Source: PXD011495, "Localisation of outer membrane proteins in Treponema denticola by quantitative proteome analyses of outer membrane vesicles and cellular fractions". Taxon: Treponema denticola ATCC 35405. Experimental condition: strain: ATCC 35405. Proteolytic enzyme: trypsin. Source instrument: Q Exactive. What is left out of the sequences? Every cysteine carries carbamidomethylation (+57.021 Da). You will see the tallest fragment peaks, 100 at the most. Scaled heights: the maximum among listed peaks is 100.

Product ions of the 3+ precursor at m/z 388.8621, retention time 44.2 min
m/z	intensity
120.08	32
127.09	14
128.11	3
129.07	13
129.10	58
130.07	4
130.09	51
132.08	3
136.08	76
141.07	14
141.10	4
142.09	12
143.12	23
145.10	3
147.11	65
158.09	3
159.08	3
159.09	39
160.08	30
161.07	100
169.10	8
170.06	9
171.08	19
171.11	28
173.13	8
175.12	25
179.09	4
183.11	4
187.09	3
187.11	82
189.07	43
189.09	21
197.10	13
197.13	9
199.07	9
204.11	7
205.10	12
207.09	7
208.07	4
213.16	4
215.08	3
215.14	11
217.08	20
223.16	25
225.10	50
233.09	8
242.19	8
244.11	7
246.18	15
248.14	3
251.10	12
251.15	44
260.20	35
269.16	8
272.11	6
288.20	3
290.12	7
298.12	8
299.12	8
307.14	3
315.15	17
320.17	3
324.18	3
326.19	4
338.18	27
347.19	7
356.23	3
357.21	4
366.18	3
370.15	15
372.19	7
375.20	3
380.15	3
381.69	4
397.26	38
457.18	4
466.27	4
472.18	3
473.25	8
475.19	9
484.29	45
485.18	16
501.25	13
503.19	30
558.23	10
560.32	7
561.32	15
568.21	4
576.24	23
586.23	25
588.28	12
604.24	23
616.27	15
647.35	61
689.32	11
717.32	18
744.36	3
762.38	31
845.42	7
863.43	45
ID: LGMTDYSHLK
Conf.: very strong
Calculated mass: 1163.5645 Da; Share of listed intensity explained: 39%; Neutral mass: 1163.564 Da; Order not fixed by the main ion series: L1-G2
Fragment matches: y1-H2O at 129.10; y1-NH3 at 130.09; Imm-Y at 136.08; a2 at 143.12; y1 at 147.11; b2 at 171.11; y2-H2O at 242.19; y2 at 260.20; internal GMT-H2O at 272.11; internal GMT at 290.12; internal SHL-H2O at 320.17; y5 2+ at 324.18; internal SHL at 338.18; internal TDY at 380.15; y6 2+ at 381.69; y3 at 397.26; y4-H2O at 466.27; y4 at 484.29; internal YSHL at 501.25; internal DYSH at 503.19; y5 at 647.35; y6-H2O at 744.36; y6 at 762.38; y7-H2O at 845.42; y7 at 863.43